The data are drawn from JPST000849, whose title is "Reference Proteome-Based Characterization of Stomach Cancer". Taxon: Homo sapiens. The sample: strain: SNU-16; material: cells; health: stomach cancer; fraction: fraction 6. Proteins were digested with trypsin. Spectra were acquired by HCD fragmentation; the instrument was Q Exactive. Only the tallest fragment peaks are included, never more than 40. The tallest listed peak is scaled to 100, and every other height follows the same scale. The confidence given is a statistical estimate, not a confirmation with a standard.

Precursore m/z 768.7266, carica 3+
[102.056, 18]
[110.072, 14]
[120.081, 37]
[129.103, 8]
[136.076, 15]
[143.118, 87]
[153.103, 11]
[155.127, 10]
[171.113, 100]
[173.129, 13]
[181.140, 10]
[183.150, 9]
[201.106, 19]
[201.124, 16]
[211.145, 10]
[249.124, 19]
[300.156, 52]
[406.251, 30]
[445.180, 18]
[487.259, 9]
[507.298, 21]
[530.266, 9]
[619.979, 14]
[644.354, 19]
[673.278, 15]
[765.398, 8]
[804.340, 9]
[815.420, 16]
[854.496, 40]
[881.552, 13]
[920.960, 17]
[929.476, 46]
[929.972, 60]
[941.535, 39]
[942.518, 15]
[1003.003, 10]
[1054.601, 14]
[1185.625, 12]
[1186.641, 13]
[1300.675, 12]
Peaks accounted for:
181.140,y1
406.251,y3
507.298,y4
644.354,y5
854.496,y7
941.535,y8
1054.601,y9
1300.675,y11
815.420,y14²⁺
929.476,y16²⁺
1003.003,y17²⁺
171.113,b2
300.156,b3
920.960,y16-NH3²⁺
153.103,b2-H2O
143.118,a2
173.129,int. LS-CO
183.150,int. PI-CO
201.124,int. LS
211.145,int. PI
487.259,int. LEFP
102.056,imm. E
110.072,imm. H
120.081,imm. F
929.972,y16²⁺ iso1
Top hit: GLEFPMTDLDMLSPIHTPQR[Label:13C(6)]
ID confidence: 90%
Mods: a heavy SILAC label on R20 | Molecular formula: C95[13C]6H160N26O31S2 | Cleavages seen: 12 of 19 | Source protein: Target of Myb1 membrane trafficking protein (TOM1, O60784) | Precursor neutral mass: 2303.158 Da | Order not shown by the fragments: G1-L2, P5-M6, T7-L9, D10-M11, P14-I15, P18-Q19